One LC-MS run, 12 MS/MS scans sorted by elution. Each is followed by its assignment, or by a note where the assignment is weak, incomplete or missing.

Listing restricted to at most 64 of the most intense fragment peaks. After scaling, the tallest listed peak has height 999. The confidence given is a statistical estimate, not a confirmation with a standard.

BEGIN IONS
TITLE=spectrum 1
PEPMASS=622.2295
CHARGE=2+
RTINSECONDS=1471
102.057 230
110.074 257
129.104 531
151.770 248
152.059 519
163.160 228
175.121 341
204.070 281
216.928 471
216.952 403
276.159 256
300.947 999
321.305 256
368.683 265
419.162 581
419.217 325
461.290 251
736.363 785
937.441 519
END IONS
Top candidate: no peptide assigned

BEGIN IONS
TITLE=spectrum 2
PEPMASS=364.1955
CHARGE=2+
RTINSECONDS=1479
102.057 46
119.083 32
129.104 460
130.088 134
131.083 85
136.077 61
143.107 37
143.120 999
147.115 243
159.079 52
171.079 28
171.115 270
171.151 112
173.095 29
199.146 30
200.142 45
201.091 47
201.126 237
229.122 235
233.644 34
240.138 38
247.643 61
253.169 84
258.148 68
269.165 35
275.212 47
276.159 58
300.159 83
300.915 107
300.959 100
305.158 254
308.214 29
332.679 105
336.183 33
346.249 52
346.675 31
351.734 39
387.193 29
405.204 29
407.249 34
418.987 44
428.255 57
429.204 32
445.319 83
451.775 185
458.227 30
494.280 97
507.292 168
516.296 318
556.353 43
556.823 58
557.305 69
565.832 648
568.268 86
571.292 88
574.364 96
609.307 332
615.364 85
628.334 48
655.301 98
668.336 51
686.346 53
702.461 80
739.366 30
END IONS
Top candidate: unknown

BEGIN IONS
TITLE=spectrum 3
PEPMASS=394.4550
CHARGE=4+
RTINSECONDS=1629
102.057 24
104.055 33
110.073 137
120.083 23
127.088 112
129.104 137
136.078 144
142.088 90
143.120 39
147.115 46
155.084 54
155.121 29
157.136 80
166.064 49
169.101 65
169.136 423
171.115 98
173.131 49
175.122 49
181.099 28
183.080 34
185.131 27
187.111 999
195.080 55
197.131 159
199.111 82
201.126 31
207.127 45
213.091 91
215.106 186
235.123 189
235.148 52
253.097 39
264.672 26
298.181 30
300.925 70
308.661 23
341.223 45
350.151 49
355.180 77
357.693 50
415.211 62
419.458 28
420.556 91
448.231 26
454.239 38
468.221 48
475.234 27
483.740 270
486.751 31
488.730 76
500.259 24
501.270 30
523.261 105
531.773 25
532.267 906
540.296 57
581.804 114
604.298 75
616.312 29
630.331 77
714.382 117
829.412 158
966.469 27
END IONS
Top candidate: ALEGVEFDLTHTDK
Confidence: 35%
Alternatives: another sequence or form (65%)
Identified fragments: 102.057 = E immonium, 110.073 = H immonium, 120.083 = F immonium, 129.104 = y1-H2O, 147.115 = y1, 157.136 = a2, 185.131 = b2, 357.693 = y6(2+), 415.211 = y7(2+), 500.259 = y4, 714.382 = y6, 829.412 = y7

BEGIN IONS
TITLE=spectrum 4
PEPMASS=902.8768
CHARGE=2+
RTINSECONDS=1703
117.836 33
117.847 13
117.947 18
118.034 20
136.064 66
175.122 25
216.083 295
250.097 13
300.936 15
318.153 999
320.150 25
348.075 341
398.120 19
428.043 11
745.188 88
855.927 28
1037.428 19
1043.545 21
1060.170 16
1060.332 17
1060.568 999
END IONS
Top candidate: not identified

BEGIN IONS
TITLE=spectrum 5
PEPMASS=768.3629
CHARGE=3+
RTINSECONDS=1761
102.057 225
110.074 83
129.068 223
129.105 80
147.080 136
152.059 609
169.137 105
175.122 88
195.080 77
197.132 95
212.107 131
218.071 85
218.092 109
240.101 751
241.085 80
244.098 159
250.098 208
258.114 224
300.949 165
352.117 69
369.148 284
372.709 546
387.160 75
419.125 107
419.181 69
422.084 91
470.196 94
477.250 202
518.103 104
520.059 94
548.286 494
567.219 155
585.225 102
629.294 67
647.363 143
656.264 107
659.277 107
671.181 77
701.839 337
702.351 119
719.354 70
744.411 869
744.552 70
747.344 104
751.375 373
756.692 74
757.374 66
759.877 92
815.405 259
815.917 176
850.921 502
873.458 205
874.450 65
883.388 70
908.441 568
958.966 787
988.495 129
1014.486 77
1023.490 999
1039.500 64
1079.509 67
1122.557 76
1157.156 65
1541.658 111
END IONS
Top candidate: EQETDAQVREEDEPVASQSR
Confidence: 99%
PTMs: none
Monoisotopic mass: 2302.0309 Da
Precursor mass error: +15.6 ppm
From protein: WxL domain-containing protein (CKN69_04005, A0A7Z8D154)
Identified fragments: 102.057 = a1, 169.137 = internal PV-CO, 175.122 = y1, 197.132 = internal PV, 240.101 = b2-H2O, 241.085 = b2-NH3, 258.114 = b2, 369.148 = b3-H2O, 372.709 = y7(2+), 387.160 = b3, 470.196 = b4-H2O, 477.250 = y4, 548.286 = y5, 585.225 = b5-H2O, 647.363 = y6, 656.264 = b6-H2O, 701.839 = y12(2+), 744.411 = y7, 751.375 = y13(2+), 815.405 = y14(2+), 850.921 = y15(2+), 873.458 = y8, 883.388 = b8-H2O, 908.441 = y16(2+), 958.966 = y17(2+), 988.495 = y9, 1014.486 = y18-H2O(2+), 1023.490 = y18(2+), 1039.500 = b9-H2O, 1541.658 = b13-H2O

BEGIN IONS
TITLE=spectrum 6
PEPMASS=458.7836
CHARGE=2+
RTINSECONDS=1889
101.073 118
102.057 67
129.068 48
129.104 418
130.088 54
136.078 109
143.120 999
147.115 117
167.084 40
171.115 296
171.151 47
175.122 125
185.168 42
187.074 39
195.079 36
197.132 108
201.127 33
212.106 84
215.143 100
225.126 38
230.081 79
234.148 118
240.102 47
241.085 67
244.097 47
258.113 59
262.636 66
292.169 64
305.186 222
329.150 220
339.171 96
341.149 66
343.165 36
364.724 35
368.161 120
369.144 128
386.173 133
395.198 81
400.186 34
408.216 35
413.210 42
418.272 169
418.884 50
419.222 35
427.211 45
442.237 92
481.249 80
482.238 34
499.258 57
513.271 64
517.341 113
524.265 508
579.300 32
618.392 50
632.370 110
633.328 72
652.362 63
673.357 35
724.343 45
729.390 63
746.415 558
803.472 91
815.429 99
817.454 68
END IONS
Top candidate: LGQSATVIK
Confidence: 30%
Alternatives: another sequence or form (70%)
Identified fragments: 130.088 = y1-NH3, 143.120 = a2, 147.115 = y1, 171.115 = b2, 364.724 = y7-H2O(2+), 618.392 = y6, 803.472 = y8

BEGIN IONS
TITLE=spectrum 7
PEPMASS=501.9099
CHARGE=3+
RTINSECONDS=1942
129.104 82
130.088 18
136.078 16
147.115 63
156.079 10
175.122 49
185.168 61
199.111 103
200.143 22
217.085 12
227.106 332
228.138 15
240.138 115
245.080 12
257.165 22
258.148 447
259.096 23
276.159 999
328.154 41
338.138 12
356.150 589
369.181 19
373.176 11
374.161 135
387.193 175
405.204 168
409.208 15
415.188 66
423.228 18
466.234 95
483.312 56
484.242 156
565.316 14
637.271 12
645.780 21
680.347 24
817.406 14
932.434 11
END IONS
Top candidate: not identified

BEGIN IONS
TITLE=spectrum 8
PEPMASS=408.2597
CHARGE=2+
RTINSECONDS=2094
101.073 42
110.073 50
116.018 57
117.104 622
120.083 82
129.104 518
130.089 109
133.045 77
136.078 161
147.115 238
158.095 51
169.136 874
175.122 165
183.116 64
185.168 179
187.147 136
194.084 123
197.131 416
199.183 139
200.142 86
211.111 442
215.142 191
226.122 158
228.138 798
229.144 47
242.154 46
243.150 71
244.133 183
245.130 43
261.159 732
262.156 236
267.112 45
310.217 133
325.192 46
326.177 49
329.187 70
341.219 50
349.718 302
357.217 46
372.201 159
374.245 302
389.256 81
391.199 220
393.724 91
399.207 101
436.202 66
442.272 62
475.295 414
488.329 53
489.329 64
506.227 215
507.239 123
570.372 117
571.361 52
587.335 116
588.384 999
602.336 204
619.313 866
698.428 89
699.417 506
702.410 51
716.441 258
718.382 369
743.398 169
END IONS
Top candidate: VQLTINK
Confidence: 98%
PTMs: none
Monoisotopic mass: 814.4913 Da
Precursor mass error: +16.6 ppm
Identified fragments: 101.073 = Q immonium, 129.104 = y1-H2O, 130.089 = y1-NH3, 147.115 = y1, 200.142 = a2, 211.111 = b2-NH3, 228.138 = b2, 229.144 = y4-H2O(2+), 243.150 = y2-H2O, 244.133 = y2-NH3, 261.159 = y2, 329.187 = internal TIN, 341.219 = b3, 349.718 = y6-H2O(2+), 357.217 = y3-NH3, 374.245 = y3, 442.272 = b4, 475.295 = y4, 570.372 = y5-H2O, 588.384 = y5, 698.428 = y6-H2O, 699.417 = y6-NH3, 716.441 = y6

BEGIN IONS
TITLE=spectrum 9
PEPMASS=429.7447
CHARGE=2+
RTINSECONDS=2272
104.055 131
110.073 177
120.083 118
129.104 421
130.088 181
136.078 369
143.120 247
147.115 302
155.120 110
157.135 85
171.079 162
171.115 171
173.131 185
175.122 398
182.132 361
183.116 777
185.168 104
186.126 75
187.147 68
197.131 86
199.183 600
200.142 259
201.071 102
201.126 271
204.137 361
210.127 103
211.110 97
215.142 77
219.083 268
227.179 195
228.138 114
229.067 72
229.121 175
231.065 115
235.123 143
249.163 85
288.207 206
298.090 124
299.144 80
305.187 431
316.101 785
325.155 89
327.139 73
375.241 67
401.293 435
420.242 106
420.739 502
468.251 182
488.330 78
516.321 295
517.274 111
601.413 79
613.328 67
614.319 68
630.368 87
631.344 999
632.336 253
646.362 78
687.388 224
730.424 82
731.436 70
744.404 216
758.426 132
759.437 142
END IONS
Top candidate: EVLDNLR
Confidence: 60%
Alternatives: another sequence or form (40%)
Identified fragments: 175.122 = y1, 201.126 = a2, 211.110 = b2-H2O, 229.121 = b2, 288.207 = y2, 420.739 = precursor-H2O(2+), 630.368 = y5

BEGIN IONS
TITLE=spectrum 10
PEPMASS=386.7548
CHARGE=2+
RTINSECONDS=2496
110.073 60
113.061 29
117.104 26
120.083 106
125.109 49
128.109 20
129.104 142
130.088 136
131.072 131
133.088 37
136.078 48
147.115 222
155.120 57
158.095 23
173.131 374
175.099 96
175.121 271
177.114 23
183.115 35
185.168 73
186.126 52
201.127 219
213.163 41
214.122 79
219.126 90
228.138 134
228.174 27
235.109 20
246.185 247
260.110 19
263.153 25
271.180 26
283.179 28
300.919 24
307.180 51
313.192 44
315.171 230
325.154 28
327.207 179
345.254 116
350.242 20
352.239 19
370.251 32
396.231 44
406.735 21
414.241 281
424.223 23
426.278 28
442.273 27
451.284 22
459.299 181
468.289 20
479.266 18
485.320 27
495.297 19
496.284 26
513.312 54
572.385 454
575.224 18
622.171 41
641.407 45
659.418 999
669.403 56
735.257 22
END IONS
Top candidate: LSLNVVK
Confidence: 98%
PTMs: none
Monoisotopic mass: 771.4854 Da
Precursor mass error: +12.4 ppm
From protein: Z1 domain-containing protein (MX635_10170, A0AAW8RBB1)
Identified fragments: 129.104 = y1-H2O, 130.088 = y1-NH3, 147.115 = y1, 173.131 = a2, 183.115 = b2-H2O, 186.126 = internal NV-CO, 201.127 = b2, 214.122 = internal NV, 228.138 = internal LN, 228.174 = y2-H2O, 246.185 = y2, 313.192 = internal NVV, 315.171 = internal SLN, 327.207 = internal LNV, 345.254 = y3, 414.241 = internal SLNV, 426.278 = internal LNVV, 442.273 = y4-NH3, 459.299 = y4, 572.385 = y5, 641.407 = y6-H2O, 659.418 = y6

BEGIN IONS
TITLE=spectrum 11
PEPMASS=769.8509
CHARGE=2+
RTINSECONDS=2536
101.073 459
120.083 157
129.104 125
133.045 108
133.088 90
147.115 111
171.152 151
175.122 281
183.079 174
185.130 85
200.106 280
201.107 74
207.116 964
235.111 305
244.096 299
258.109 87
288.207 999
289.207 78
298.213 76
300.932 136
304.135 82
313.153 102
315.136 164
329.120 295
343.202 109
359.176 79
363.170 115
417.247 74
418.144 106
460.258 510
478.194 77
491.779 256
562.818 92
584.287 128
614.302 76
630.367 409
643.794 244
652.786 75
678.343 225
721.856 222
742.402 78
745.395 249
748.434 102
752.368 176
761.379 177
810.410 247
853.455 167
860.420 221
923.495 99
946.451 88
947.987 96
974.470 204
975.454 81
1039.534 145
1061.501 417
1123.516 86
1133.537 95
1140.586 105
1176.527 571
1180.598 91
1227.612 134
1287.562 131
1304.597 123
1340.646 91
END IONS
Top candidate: SFQDSNDDGIGDLR
Confidence: 99%
PTMs: none
Monoisotopic mass: 1537.6645 Da
Precursor mass error: +14.8 ppm
Identified fragments: 101.073 = Q immonium, 120.083 = F immonium, 175.122 = y1, 207.116 = a2, 235.111 = b2, 244.096 = internal QD, 288.207 = y2, 363.170 = b3, 460.258 = y4, 630.367 = y6, 643.794 = y12-H2O(2+), 745.395 = y7, 860.420 = y8, 974.470 = y9, 1061.501 = y10, 1176.527 = y11, 1287.562 = y12-NH3, 1304.597 = y12

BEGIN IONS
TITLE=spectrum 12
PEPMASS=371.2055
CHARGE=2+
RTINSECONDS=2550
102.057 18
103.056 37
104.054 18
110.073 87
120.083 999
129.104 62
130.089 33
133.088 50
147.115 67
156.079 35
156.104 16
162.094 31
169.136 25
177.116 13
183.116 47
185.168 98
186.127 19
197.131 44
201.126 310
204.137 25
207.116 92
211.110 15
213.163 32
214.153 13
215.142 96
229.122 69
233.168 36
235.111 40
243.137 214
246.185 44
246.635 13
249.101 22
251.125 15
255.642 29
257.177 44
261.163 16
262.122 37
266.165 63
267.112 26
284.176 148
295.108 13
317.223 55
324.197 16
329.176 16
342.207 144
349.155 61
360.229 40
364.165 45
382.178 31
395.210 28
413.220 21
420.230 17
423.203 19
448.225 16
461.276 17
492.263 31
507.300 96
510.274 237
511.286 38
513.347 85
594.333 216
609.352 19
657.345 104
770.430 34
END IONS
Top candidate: unassigned

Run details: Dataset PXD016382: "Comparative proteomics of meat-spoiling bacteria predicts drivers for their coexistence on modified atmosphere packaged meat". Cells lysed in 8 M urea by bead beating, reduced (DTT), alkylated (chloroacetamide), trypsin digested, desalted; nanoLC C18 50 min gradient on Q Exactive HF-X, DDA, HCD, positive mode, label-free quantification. Conditions of this sample: material: bacterial cells; medium: meat simulation medium; time: exponential growth phase. Cleaved with trypsin. Fragmentation: HCD; instrument: Q Exactive HF-X.